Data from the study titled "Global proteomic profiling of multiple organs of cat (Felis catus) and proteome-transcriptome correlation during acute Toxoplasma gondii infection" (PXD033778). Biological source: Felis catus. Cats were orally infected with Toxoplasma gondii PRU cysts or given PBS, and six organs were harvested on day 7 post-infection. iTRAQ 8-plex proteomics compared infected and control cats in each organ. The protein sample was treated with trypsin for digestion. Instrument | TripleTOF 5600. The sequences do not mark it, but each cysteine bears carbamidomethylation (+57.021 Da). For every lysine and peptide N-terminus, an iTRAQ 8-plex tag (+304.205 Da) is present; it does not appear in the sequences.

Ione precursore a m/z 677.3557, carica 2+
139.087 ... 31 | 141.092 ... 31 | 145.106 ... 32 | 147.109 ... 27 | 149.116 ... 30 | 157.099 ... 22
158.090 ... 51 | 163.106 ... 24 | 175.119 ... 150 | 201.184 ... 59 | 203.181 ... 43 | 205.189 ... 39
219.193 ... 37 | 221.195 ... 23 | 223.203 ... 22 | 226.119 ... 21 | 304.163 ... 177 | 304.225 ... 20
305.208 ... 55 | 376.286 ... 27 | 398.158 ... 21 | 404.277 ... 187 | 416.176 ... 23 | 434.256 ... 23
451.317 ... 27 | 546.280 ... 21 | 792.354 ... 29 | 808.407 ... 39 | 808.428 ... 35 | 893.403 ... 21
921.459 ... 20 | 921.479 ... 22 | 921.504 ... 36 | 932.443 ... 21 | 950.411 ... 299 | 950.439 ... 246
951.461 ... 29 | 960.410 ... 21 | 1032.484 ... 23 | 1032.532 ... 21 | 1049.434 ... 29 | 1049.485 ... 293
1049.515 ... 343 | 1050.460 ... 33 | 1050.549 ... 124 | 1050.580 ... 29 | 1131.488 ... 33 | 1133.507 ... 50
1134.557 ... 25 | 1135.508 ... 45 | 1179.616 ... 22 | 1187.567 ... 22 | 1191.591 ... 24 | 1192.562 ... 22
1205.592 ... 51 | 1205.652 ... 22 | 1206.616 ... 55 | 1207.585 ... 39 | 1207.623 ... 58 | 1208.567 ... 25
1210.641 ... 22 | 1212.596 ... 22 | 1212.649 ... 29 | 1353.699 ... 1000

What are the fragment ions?
158.090: y1-NH3, 175.119: y1, 304.163: y2, 376.286: a1, 404.277: b1, 416.176: y3-NH3, 546.280: y4, 792.354: y6, 808.428: b5, 893.403: y7, 921.504: b6, 950.411: y8, 1032.532: b7-H2O, 1050.549: b7, 1353.699: precursor

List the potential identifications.
VGTDMLEER
Match confidence: 99%
Lower-ranked matches: nothing close

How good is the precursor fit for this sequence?
theoretical_mz=677.3529; error=+4.1 ppm.